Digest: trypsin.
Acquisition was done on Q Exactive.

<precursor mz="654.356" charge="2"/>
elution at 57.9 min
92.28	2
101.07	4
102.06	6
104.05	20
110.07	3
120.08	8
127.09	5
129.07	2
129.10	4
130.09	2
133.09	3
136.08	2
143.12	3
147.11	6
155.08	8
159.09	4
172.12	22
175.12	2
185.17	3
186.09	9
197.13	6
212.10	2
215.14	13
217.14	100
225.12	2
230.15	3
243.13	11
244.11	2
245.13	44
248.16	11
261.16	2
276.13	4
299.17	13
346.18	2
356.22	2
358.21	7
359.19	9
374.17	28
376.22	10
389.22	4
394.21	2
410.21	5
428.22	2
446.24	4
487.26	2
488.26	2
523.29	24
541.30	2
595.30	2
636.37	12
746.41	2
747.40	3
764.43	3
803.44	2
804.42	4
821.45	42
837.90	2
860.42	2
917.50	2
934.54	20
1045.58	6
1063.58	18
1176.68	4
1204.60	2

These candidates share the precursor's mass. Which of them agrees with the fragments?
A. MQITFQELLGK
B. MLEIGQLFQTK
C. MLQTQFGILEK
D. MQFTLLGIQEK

Selected: B, MLEIGQLFQTK. Per candidate, the matched b and y ions number 2 for A, 12 for B, 4 for C and 2 for D.

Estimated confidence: secure
What each peak is:
217.14 → a2
245.13 → b2
821.45 → y7
374.17 → b3
523.29 → y4
934.54 → y8
104.05 → imm M
1063.58 → y9
299.17 → internal IGQ
215.14 → internal LE-CO
636.37 → y5
243.13 → internal LE
248.16 → y2
376.22 → y3
186.09 → internal GQ
359.19 → y3-NH3
120.08 → imm F
358.21 → y3-H2O
102.06 → imm E
147.11 → y1
1045.58 → y9-H2O
389.22 → internal QLF
804.42 → y7-NH3
129.10 → y1-H2O
446.24 → internal GQLF
101.07 → imm Q
764.43 → y6
747.40 → y6-NH3
230.15 → y2-H2O
130.09 → y1-NH3
803.44 → y7-H2O
428.22 → internal EIGQ
346.18 → a3
356.22 → internal LEI
225.12 → internal LE-H2O
917.50 → y8-NH3
487.26 → b4
261.16 → internal LF